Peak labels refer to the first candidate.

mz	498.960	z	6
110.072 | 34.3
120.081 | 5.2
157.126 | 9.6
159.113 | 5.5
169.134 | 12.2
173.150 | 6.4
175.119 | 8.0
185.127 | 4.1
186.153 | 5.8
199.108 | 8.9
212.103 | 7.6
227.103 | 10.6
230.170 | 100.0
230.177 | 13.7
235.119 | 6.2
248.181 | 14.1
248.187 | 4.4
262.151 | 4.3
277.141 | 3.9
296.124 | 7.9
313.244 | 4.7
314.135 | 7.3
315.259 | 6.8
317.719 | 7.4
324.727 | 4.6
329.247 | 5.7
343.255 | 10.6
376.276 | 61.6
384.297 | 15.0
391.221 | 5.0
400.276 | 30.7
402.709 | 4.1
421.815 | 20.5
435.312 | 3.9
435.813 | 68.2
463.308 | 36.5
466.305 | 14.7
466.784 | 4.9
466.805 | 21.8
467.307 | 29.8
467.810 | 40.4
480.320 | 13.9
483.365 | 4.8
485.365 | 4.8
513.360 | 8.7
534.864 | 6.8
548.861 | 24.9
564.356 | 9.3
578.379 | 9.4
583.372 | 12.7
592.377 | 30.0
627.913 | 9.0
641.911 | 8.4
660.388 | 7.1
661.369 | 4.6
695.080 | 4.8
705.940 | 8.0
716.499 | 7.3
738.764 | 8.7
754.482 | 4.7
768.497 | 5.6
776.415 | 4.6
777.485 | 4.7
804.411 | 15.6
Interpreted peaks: 376.276: y1 +K[+229.1629], 463.308: y2 +S, 564.356: y3 +T, 343.255: b1 +[+229.1629]-L, 400.276: b2 +G, 513.360: b3 +I, 435.813: b4++ +K[+229.1629], 548.861: b6++ +PE, 592.377: b7++ +S, 641.911: b8++ +V, 705.940: b9++ +Q, 738.764: b16+++, 660.388: y4-H2O, 661.369: y4-NH3, 583.372: b7-H2O++, 315.259: a1, 485.365: a3, 199.108: int. PT, 212.103: int. NP, 227.103: int. PE, 235.119: int. PH, 296.124: int. PES-H2O, 314.135: int. PES, 391.221: int. PHR, 110.072: immonium H, 230.170: cleaved tag
Putative peptide: [+229.1629]-LGIK[+229.1629]PESVQPHRPTTNPNTSK[+229.1629], probability 99%
PTMs: a TMT 6/10/11-plex tag on the N-terminus, a TMT 6/10/11-plex tag on K4 and a TMT 6/10/11-plex tag on K21
Chemical formula: C123[13C]12H225N34[15N]3O38
Calculated monoisotopic mass: 2987.7125 Da
Backbone bonds with an ion: 12 of 20
Residues whose order the peaks leave open: P5-E6, P10-N16, P17-N18

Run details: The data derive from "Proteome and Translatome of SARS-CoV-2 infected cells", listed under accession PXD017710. The sample material stems from Homo sapiens. Sample details: run type: fraction series; material: cells; fraction: 8. Protease for the digest: trypsin. Precursors were fragmented using HCD; instrument: Q Exactive HF.